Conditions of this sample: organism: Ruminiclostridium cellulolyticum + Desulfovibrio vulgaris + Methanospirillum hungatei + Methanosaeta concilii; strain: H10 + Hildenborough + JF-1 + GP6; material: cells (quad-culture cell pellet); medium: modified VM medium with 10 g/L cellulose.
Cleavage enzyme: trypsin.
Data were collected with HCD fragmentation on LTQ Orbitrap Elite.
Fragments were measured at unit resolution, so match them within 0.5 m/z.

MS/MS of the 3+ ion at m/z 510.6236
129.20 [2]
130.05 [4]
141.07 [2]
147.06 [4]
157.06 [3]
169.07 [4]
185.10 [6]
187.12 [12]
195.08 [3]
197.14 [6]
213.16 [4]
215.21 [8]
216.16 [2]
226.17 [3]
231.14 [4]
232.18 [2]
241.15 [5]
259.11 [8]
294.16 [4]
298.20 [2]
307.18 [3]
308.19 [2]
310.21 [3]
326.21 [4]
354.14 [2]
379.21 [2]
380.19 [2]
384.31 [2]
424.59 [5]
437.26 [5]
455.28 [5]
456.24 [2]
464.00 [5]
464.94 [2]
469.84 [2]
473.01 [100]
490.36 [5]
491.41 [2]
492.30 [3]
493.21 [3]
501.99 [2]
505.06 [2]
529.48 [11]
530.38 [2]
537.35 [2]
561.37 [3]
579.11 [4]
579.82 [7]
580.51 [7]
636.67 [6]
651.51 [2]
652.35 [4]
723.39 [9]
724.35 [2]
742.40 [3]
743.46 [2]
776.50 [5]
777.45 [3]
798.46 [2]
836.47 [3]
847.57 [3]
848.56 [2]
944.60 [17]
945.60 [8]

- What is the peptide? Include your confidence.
  EEITIPASKAPVFK, 0.99

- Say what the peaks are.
  y1 147.06, y2 294.16, y4 490.36, y5 561.37, y7 776.50, y8 847.57, y9 944.60, y9 2+ 473.01, y10 2+ 529.48, b2 259.11, b2-H2O 241.15, b4-H2O 455.28, a2 231.14, b4-H2O iso1 456.24, y4 iso1 491.41, y7 iso1 777.45, y8 iso1 848.56, y9 iso1 945.60

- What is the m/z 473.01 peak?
  m/z 473.01 is labelled y9 2+, which refers to the last 9 residues (PASKAPVFK), charge 2+.